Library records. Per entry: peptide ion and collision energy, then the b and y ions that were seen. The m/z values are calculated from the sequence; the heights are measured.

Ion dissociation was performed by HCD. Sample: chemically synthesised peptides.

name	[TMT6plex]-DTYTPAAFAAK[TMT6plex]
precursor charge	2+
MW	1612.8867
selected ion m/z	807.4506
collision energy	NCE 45
345.20; 100 [b1] / 376.28; 50 [y1] / 446.24; 76 [b2]
447.31; 37 [y2] / 518.35; 26 [y3] / 609.31; 48 [b3]
665.42; 13 [y4] / 710.36; 31 [b4] / 736.46; 9 [y5]
878.45; 14 [b6] / 904.55; 16 [y7] / 949.48; 8 [b7]
1005.59; 2 [y8] / 1096.55; 3 [b8] / 1167.59; 1 [b9]
1269.70; 1 [y10]
$$$$

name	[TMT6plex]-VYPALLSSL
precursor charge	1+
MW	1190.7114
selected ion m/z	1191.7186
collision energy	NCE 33
219.13; 1 [y2] / 306.17; 3 [y3] / 329.24; 69 [b1]
419.25; 1 [y4] / 492.30; 100 [b2] / 532.33; 2 [y5]
589.35; 8 [b3] / 660.39; 50 [b4] / 700.42; 13 [y7]
773.48; 61 [b5] / 863.49; 12 [y8] / 886.56; 40 [b6]
973.59; 16 [b7] / 1060.62; 8 [b8]
$$$$

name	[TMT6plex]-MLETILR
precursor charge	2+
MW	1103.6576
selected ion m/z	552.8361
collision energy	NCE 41
175.12; 100 [y1] / 288.20; 7 [y2] / 361.21; 26 [b1]
401.29; 5 [y3] / 474.29; 21 [b2] / 502.33; 21 [y4]
603.34; 51 [b3] / 631.38; 6 [y5] / 704.39; 65 [b4]
744.46; 11 [y6] / 817.47; 16 [b5]
$$$$

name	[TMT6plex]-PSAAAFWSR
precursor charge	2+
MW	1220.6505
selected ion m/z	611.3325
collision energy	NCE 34
175.12; 90 [y1] / 262.15; 12 [y2] / 327.22; 2 [b1]
414.26; 21 [b2] / 448.23; 10 [y3] / 485.29; 22 [b3]
556.33; 38 [b4] / 595.30; 10 [y4] / 627.37; 100 [b5]
666.34; 12 [y5] / 737.37; 16 [y6] / 774.43; 96 [b6]
808.41; 13 [y7] / 895.44; 18 [y8] / 960.51; 19 [b7]
1047.55; 24 [b8]
$$$$

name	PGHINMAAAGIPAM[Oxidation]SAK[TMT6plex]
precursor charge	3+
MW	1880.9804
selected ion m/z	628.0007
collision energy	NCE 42
155.08; 5 [b2] / 260.14; 5 [b5++] / 292.14; 53 [b3]
325.66; 6 [b6++] / 341.19; 6 [y4++] / 361.18; 13 [b7++]
376.28; 74 [y1] / 376.71; 2 [y5++] / 396.69; 6 [b8++]
405.22; 20 [b4] / 425.24; 14 [y6++] / 447.31; 59 [y2]
460.72; 1 [b10++] / 519.27; 19 [b5] / 534.34; 100 [y3]
650.31; 16 [b6] / 681.38; 16 [y4] / 718.34; 2 [b15++]
721.35; 16 [b7] / 752.42; 11 [y5] / 792.38; 15 [b8]
863.42; 5 [b9] / 920.44; 23 [b10] / 1033.52; 3 [b11]
$$$$

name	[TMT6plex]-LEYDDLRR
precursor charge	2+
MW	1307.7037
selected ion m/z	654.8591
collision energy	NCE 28
175.12; 100 [y1] / 331.22; 2 [y2] / 343.25; 17 [b1]
444.30; 27 [y3] / 472.30; 21 [b2] / 559.33; 15 [y4]
567.80; 21 [b7++] / 635.36; 7 [b3] / 750.39; 41 [b4]
837.42; 2 [y6] / 865.41; 74 [b5] / 966.46; 1 [y7]
978.50; 12 [b6] / 1134.60; 25 [b7]
$$$$

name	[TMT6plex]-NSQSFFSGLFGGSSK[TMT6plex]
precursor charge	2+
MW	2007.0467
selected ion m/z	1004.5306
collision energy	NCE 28
344.21; 50 [b1] / 376.28; 64 [y1] / 431.25; 25 [b2]
463.31; 39 [y2] / 550.34; 20 [y3] / 559.30; 61 [b3]
607.36; 44 [y4] / 646.34; 50 [b4] / 664.38; 100 [y5]
793.40; 58 [b5] / 811.45; 94 [y6] / 924.54; 18 [y7]
940.47; 89 [b6] / 981.56; 57 [y8] / 1027.50; 52 [b7]
1068.59; 77 [y9] / 1084.53; 30 [b8] / 1197.61; 65 [b9]
1215.66; 72 [y10] / 1344.68; 42 [b10] / 1362.73; 22 [y11]
1449.76; 41 [y12] / 1545.75; 15 [b13] / 1664.85; 14 [y14]
$$$$

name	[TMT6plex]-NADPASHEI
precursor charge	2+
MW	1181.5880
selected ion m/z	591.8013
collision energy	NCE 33
261.14; 1 [y2] / 344.21; 3 [b1] / 398.20; 18 [y3]
415.25; 4 [b2] / 461.73; 29 [b7++] / 485.24; 8 [y4]
526.25; 59 [b8++] / 530.28; 100 [b3] / 556.27; 1 [y5]
627.33; 3 [b4] / 653.33; 28 [y6] / 698.37; 19 [b5]
785.40; 48 [b6] / 922.46; 2 [b7]
$$$$